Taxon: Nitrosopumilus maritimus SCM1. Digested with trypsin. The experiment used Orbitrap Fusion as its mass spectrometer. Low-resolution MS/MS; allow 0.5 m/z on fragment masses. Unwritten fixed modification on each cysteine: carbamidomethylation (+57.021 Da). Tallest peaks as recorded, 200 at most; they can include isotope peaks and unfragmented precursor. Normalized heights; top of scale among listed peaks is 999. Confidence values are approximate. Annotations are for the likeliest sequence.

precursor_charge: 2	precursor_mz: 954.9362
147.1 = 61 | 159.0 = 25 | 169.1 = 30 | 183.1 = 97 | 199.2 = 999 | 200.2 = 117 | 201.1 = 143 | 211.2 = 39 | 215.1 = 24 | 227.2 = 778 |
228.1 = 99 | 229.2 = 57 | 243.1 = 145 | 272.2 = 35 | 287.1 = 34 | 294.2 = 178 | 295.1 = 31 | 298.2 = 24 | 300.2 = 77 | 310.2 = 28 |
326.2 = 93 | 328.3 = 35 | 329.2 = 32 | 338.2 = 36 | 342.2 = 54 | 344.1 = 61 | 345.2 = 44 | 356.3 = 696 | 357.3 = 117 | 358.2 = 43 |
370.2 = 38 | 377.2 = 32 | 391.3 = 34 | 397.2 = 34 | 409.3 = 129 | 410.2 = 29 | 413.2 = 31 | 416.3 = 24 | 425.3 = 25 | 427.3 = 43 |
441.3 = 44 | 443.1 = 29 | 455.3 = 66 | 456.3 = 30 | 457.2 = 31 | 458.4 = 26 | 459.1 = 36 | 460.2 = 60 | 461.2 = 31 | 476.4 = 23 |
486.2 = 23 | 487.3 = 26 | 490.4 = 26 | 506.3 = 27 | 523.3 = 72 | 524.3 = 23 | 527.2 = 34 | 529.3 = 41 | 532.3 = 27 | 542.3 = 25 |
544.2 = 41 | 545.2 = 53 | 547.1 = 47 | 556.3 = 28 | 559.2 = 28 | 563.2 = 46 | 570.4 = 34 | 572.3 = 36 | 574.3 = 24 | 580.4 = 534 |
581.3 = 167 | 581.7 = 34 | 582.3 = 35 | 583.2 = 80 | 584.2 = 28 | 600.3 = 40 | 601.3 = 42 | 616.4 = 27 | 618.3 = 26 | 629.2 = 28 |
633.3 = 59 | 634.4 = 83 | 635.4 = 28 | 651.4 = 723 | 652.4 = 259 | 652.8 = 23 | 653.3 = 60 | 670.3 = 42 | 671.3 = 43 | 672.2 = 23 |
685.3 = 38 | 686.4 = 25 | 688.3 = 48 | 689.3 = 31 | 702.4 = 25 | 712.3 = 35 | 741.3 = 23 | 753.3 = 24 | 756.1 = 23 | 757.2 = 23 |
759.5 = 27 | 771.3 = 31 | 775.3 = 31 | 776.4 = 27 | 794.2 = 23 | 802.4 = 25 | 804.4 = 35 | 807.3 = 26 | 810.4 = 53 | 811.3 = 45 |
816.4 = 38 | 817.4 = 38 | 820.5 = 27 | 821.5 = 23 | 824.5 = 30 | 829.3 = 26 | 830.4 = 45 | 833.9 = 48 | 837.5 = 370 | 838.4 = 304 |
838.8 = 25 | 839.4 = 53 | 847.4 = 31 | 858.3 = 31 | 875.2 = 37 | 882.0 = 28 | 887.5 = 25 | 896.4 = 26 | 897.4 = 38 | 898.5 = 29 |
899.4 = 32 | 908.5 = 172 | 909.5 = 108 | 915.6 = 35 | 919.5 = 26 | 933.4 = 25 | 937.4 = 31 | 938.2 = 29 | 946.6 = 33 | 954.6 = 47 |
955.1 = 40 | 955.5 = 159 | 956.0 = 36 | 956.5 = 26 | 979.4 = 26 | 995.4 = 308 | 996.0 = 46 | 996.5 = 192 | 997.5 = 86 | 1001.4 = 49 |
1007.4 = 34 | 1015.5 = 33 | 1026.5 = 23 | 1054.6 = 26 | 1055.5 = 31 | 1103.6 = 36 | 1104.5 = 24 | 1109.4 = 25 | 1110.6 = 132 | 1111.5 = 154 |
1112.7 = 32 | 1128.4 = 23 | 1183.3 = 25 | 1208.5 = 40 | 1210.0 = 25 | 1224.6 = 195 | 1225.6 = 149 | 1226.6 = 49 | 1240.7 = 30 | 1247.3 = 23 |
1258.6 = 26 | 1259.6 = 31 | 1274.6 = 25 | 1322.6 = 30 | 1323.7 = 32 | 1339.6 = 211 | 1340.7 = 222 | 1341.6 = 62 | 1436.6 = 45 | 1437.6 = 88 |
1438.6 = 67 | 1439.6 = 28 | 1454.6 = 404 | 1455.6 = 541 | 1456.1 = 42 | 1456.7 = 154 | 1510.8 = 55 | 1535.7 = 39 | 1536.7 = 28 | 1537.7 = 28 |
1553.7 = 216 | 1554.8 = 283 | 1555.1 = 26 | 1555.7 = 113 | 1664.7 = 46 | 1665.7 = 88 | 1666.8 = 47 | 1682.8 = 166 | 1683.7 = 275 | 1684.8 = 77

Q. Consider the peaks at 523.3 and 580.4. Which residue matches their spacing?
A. The gap is 57.1, which matches glycine (G), residue mass 57.0.

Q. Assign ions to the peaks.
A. 147.1 is y1 +K | 294.2 is y2 +F | 409.3 is y3 +D | 523.3 is y4 +N | 580.4 is y5 +G | 651.4 is y6 +A | 837.5 is y7 +W | 908.5 is y8 +A | 995.4 is y9 +S | 1110.6 is y10 +D | 1224.6 is y11 +N | 1339.6 is y12 +D | 1454.6 is y13 +D | 1553.7 is y14 +V | 1682.8 is y15 +E | 227.2 is b2 +II | 356.3 is b3 +E | 570.4 is b5 +VD | 685.3 is b6 +D | 1001.4 is b9 +NDS | 1258.6 is b11 +AW | 391.3 is y3-H2O | 506.3 is y4-NH3 | 633.3 is y6-H2O | 634.4 is y6-NH3 | 1322.6 is y12-NH3 | 1436.6 is y13-H2O | 1437.6 is y13-NH3 | 1535.7 is y14-H2O | 1664.7 is y15-H2O | 1665.7 is y15-NH3 | 897.4 is b8-NH3 | 1054.6 is b10-H2O | 1055.5 is b10-NH3 | 1240.7 is b11-H2O | 199.2 is a2 | 328.3 is a3 | 542.3 is a5 | 357.3 is b3 iso1 | 410.2 is y3 iso1 | 524.3 is y4 iso1 | 581.3 is y5 iso1 | 635.4 is y6-NH3 iso1 | 652.4 is y6 iso1 | 909.5 is y8 iso1 | 1225.6 is y11 iso1 | 1340.7 is y12 iso1 | 1438.6 is y13-NH3 iso1 | 1666.8 is y15-NH3 iso1

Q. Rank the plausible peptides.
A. IIEVDDNDSAWAGNDFK, 99%